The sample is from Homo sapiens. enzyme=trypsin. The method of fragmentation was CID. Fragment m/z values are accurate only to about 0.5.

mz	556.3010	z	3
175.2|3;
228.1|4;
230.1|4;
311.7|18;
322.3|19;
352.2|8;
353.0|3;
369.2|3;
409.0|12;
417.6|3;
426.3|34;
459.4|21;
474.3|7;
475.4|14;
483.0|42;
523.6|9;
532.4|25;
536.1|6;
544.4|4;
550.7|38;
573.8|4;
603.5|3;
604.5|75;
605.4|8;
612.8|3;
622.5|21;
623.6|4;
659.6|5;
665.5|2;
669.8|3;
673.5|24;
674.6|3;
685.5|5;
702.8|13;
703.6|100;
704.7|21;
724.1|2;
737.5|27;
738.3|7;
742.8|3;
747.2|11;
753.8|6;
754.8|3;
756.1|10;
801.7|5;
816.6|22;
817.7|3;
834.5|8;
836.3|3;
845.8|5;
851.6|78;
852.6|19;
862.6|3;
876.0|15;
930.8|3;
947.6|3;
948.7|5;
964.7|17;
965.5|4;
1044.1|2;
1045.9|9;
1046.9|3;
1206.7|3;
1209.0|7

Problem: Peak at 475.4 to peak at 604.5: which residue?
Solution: Peak-to-peak difference 129.1; matches glutamate (E), residue mass 129.0.

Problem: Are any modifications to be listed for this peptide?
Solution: Affirmative: a TMTpro tag on the N-terminus.

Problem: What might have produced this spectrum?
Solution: (tmtpro)-GLEVINDYHFR
Est. probability: 99%
Alternative assignments: nothing close

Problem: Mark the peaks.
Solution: 703.6: b4; 851.6: y6; 604.5: b3; 483.0: y7++; 550.7: precursor-H2O+++; 426.3: y6++; 737.5: y5; 532.4: y8++; 673.5: b9++; 816.6: b5; 622.5: y4; 459.4: y3; 704.7: b4 13C; 852.6: y6 13C; 322.3: y2; 311.7: y4++; 964.7: y7; 475.4: b2; 409.0: b5++; 747.2: b10++; 523.6: b7++ or y8-H2O++; 834.5: y6-NH3; 738.3: y5 13C; 685.5: b4-H2O; 623.6: y4 13C; 175.2: y1; 930.8: b6; 817.7: b5 13C

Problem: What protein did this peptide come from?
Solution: Pyrin and HIN domain-containing protein 1 (PYHIN1, Q6K0P9), residues 13 to 23 (shared; other genes: 1).